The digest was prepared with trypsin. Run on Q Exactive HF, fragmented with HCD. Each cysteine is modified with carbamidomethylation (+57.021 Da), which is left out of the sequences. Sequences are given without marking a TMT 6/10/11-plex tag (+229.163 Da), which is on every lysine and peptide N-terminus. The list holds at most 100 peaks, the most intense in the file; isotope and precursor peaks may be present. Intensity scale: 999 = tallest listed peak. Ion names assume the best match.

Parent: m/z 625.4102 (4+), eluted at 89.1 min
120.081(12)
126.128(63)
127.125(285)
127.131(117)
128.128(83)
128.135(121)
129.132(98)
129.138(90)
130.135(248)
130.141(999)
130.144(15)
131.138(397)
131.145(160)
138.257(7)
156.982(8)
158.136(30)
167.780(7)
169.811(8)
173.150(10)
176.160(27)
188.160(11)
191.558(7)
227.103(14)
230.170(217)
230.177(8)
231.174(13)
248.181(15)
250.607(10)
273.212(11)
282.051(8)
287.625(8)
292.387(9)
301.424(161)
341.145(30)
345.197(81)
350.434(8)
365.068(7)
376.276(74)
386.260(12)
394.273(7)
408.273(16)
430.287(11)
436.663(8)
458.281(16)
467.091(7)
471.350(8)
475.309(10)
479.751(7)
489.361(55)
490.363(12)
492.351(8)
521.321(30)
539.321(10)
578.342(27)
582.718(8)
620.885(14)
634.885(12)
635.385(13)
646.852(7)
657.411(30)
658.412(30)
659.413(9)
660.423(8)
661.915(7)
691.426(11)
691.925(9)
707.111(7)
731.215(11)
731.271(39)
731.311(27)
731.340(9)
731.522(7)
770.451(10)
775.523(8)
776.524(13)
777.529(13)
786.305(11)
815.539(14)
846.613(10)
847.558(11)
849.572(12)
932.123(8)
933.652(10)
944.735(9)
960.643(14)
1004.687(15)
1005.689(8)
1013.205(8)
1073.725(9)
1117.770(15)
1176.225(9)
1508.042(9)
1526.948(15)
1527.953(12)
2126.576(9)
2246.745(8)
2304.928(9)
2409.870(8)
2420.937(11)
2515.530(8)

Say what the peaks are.
mz,ion
376.28,y(1)+ +K
489.36,y(2)+ +L
846.61,y(3)+ +K
933.65,y(4)+ +S
1004.69,y(5)+ +A
1117.77,y(6)+ +L
345.20,b(1)+ +D
458.28,b(2)+ +L
815.54,b(3)+ +K
408.27,b(3)++
521.32,b(5)++ +PE
578.34,b(6)++ +N
634.89,b(7)++ +L
691.43,b(8)++ +L
471.35,y(2)-H2O+
430.29,a(2)+
341.15,internal PEN
230.17,whole tag
126.13,reporter
127.13,reporter
127.13,reporter
128.13,reporter
128.14,reporter
129.13,reporter
129.14,reporter
130.14,reporter
130.14,reporter
130.14,reporter
131.14,reporter
131.15,reporter
231.17,whole tag isotope
490.36,y(2)+ isotope
635.39,b(7)++ isotope
691.93,b(8)++ isotope
1005.69,y(5)+ isotope

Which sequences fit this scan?
DLKPENLLLASKLK (prob. 99%)

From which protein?
Calcium/calmodulin-dependent protein kinase type II subunit alpha (Camk2a, P11798), residues 135 to 148.

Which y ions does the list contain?
y1, y2, y3, y4, y5 and y6.

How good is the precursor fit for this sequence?
The theoretical value, m/z 625.4077, yields a relative error of +3.9 ppm.